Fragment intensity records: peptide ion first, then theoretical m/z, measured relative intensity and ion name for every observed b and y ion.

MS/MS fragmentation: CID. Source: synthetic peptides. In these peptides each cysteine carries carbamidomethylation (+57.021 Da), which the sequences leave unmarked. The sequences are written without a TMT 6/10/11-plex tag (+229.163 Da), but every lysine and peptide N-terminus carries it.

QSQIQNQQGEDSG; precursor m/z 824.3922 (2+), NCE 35
278.098 [1%] y3
358.229 [10%] b1
407.141 [6%] y4
445.261 [2%] b2
464.162 [24%] y5
573.319 [34%] b3
592.221 [25%] y6
686.403 [100%] b4
720.279 [37%] y7
814.462 [40%] b5
834.322 [14%] y8
928.505 [29%] b6
962.381 [25%] y9
1056.564 [35%] b7
1075.465 [8%] y10
1184.622 [31%] b8
1203.524 [2%] y11
1241.644 [5%] b9
1290.556 [8%] y12
1370.686 [4%] b10

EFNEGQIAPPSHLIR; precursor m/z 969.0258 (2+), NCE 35
359.213 [8%] b1
401.287 [2%] y3
506.281 [6%] b2
538.346 [1%] y4
620.324 [9%] b3
625.378 [2%] y5
716.389 [2%] y13 2+
722.431 [8%] y6
749.367 [16%] b4
768.886 [2%] b12 2+
806.388 [5%] b5
819.484 [100%] y7
825.428 [5%] b13 2+
881.970 [5%] b14 2+
890.521 [44%] y8
934.447 [30%] b6
1003.605 [13%] y9
1047.531 [35%] b7
1118.568 [68%] b8
1131.663 [4%] y10
1188.685 [21%] y11
1215.621 [1%] b9
1317.727 [8%] y12
1399.706 [1%] b11
1431.770 [6%] y13
1536.764 [2%] b12
1578.839 [7%] y14
1649.849 [1%] b13
1762.932 [6%] b14

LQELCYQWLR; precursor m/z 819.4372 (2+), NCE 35
288.203 [3%] y2
343.254 [30%] b1
471.313 [37%] b2
474.282 [12%] y3
584.284 [3%] y8 2+
600.355 [71%] b3
602.341 [15%] y4
648.314 [1%] y9 2+
713.440 [41%] b4
765.404 [25%] y5
873.470 [56%] b5
925.435 [38%] y6
1036.533 [28%] b6
1038.519 [80%] y7
1164.592 [88%] b7
1167.562 [57%] y8
1295.620 [100%] y9
1350.671 [24%] b8
1463.755 [28%] b9